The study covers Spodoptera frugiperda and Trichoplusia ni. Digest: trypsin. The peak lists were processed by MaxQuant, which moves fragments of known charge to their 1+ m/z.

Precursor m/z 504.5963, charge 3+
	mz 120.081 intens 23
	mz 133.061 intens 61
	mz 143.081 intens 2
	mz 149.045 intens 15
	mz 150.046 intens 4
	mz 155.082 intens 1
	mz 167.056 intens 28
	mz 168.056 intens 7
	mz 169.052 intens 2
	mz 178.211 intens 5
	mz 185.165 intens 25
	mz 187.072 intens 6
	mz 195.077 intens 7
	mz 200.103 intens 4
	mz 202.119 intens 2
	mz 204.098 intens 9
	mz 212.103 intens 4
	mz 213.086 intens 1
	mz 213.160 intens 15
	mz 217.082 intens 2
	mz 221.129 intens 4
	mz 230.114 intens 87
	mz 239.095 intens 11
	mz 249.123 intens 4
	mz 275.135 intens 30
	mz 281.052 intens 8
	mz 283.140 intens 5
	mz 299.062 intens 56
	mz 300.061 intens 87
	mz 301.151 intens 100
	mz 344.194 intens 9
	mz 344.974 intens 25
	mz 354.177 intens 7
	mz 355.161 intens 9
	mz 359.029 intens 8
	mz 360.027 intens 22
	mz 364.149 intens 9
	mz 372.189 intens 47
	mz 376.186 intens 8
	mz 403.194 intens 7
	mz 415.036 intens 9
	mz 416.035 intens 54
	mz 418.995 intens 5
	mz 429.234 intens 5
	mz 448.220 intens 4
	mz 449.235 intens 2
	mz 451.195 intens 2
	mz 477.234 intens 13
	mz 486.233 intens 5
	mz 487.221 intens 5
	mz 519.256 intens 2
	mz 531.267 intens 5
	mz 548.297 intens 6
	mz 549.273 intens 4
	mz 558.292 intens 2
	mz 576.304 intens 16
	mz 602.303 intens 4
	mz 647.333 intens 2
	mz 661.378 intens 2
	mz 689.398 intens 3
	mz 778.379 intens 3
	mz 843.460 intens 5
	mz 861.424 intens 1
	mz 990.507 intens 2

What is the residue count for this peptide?
Number of residues: 14.

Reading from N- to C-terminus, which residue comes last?
Asparagine, N.

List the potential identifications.
IVTDFLATFTQAAN, high

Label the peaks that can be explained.
133.061	y1
204.098	y2
275.135	y3
403.194	y4
213.160	b2
429.234	b4
576.304	b5
187.072	y2-NH3
486.233	y5-H2O
558.292	b5-H2O
843.460	b8-H2O
185.165	a2
283.140	int. TQA-H2O
301.151	int. TQA
364.149	int. TDF
372.189	int. TQAA
376.186	int. DFL
448.220	int. FTQA
477.234	int. TDFL
120.081	immonium F

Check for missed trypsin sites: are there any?
No.

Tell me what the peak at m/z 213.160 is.
Ion b2 is the peak at m/z 213.160: the first 2 residues (IV), charge 1+.

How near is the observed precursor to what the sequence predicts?
Against the calculated m/z of 504.5962, the error is +0.2 ppm.

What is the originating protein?
ATP synthase subunit alpha (LOC113507229, A0A7E5WZM0, Trichoplusia ni), residues 544 to 557.